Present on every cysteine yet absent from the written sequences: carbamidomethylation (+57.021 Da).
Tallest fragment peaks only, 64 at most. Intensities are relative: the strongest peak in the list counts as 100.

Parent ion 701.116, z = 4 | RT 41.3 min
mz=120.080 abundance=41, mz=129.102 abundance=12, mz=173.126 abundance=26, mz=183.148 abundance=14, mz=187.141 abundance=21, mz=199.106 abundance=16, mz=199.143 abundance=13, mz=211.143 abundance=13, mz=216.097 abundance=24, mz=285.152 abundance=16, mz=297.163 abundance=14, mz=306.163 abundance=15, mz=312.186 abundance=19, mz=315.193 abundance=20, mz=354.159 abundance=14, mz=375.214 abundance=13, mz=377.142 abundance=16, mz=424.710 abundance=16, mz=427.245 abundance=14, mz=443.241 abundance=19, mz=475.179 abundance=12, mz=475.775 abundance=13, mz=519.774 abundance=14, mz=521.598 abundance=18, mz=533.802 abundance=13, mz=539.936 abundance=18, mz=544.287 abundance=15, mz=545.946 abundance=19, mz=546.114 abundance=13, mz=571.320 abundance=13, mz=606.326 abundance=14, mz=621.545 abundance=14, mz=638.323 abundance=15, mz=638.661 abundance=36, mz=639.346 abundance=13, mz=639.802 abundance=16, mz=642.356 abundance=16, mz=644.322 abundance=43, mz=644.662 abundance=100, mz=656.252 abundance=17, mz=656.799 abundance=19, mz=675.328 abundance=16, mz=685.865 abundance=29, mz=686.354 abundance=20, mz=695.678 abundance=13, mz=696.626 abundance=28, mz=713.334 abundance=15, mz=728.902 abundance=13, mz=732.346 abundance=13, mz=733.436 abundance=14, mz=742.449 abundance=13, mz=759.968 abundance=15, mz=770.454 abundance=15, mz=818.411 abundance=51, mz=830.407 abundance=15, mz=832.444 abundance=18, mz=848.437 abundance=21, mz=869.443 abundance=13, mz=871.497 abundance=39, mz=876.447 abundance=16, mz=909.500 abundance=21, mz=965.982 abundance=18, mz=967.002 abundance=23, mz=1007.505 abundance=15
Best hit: KAGWTIITPPTPIIPDDHPLWMSSK
Assignment confidence: high
Modifications: none
Chemical formula: C131H201N31O35S
Calculated monoisotopic mass: 2800.4622 Da
From protein: Glycine amidinotransferase, mitochondrial (GATM, P50440)
Location: 332-356
Taxon: Homo sapiens
Residues the ladder does not order: K1-W4, P9-T11, P12-I13, P15-H18, P19-K25
Peaks accounted for: 848.44 is y7, 656.80 is y11++, 713.33 is y12++, 818.41 is y14++, 545.95 is y14+++, 965.98 is y17++, 644.32 is y17+++, 443.24 is b4, 544.29 is b5, 770.45 is b7, 871.50 is b8, 129.10 is y1-H2O, 830.41 is y7-H2O, 1007.51 is y18-H2O++, 120.08 is b3-H2O++, 427.25 is b8-H2O++, 475.78 is b9-H2O++, 696.63 is precursor-H2O++++

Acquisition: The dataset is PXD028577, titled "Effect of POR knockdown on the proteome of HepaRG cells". Source organism: Homo sapiens. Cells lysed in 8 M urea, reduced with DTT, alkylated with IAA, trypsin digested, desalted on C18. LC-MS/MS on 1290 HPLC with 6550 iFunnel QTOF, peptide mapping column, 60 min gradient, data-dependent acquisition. The sample: strain: HepaRG; material: differentiated HepaRG cells; genotype: vector control. Enzyme: trypsin. The instrument in this experiment was 6550 iFunnel Q-TOF LC/MS.